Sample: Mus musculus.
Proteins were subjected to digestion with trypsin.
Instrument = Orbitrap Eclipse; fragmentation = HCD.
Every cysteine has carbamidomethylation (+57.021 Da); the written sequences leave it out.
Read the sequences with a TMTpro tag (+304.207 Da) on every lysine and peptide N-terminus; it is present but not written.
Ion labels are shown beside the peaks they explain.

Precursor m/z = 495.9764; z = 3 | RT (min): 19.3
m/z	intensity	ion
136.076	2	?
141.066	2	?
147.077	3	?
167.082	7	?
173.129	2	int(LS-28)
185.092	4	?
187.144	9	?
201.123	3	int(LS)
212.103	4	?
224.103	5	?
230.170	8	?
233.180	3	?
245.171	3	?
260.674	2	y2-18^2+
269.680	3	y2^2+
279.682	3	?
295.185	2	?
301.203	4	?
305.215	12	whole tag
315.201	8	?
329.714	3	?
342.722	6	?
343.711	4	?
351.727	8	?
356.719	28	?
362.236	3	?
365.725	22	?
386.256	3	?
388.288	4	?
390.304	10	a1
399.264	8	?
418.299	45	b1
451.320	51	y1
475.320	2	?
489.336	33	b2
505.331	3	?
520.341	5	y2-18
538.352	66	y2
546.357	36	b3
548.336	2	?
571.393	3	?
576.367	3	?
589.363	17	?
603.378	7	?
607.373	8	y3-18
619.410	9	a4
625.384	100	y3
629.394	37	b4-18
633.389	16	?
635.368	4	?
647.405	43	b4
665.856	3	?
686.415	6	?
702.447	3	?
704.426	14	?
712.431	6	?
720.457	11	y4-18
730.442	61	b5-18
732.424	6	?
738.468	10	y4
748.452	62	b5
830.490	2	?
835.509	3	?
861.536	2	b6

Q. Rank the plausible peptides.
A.
1. IAGTTLSSK (confidence 99%)

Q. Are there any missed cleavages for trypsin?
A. No, none.

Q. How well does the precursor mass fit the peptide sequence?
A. That is an error of +1.0 ppm, since the calculated m/z is 495.9759.

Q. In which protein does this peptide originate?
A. T-complex protein 1 subunit beta (Cct2, P80314), residues 162 to 170.